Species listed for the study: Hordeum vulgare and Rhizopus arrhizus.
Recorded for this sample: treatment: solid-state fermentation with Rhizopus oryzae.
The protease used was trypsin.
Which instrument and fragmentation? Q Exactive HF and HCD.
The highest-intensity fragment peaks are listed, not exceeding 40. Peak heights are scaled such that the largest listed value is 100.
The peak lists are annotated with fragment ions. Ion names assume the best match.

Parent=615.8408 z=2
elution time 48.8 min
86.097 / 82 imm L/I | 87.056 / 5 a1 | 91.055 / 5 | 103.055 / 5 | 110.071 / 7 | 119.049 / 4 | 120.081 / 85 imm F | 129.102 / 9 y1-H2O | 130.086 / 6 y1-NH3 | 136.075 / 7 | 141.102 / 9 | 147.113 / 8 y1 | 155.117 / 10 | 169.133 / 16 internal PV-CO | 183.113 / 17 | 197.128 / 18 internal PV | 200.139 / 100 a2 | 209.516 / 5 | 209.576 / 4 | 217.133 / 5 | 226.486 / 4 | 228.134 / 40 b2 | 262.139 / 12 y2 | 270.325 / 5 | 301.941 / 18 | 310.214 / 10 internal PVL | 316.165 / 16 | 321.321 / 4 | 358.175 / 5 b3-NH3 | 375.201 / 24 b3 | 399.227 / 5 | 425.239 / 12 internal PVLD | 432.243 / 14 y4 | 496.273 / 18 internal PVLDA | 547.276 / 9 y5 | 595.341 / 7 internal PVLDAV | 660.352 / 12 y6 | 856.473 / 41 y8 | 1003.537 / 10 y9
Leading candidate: NLFPVLDAVDK
Probability: 99%
Calculated monoisotopic mass: 1229.6656 Da
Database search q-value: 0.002
Protein match: ketol-acid reductoisomerase (NADP(+)) (G6F64_006512, A0A9P7BRH1)
Taxon: Rhizopus oryzae
Neutral mass: 1229.667 Da
Stretches of unproven order: N1-L2, P4-V5, A8-V9